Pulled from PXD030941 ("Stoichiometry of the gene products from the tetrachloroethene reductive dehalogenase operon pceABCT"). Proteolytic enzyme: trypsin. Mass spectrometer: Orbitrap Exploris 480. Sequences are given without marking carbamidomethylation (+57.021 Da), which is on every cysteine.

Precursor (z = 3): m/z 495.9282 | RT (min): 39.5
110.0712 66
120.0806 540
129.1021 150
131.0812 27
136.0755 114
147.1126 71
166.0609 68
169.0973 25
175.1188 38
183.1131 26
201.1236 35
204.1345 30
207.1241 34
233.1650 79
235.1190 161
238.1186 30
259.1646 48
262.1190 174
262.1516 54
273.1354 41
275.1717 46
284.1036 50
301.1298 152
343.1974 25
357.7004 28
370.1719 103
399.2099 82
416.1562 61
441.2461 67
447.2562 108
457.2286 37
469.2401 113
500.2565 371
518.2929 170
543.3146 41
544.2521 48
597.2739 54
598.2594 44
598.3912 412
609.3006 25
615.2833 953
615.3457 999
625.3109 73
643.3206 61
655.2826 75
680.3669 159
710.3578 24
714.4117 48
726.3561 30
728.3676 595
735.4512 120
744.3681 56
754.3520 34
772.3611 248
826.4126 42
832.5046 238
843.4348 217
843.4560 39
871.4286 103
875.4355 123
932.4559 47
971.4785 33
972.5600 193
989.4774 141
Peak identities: 110.0712 imm(H) | 129.1021 y1-18 | 136.0755 imm(Y) | 147.1126 y1 | 273.1354 a2 | 301.1298 b2 | 343.1974 y3-17 | 370.1719 PASN internal | 416.1562 b3 | 447.2562 y4 | 469.2401 PASNV internal | 518.2929 y5 | 544.2521 b4 | 615.3457 y6 | 625.3109 b5-18 | 643.3206 b5 | 714.4117 y7 | 744.3681 a6 | 754.3520 b6-18 | 772.3611 b6 | 843.4348 a7 | 843.4560 y8 | 871.4286 b7
Best candidate: YHDKVEVPASNVK
ID confidence: 0.99
Molecular formula: C66H104N18O21
Mass error: +0.3 ppm
Share of listed intensity explained: 37%
Cleavages seen: 9 of 12
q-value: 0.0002
Neutral mass: 1484.763 Da
Residues whose order the peaks leave open: Y1-H2, S10-V12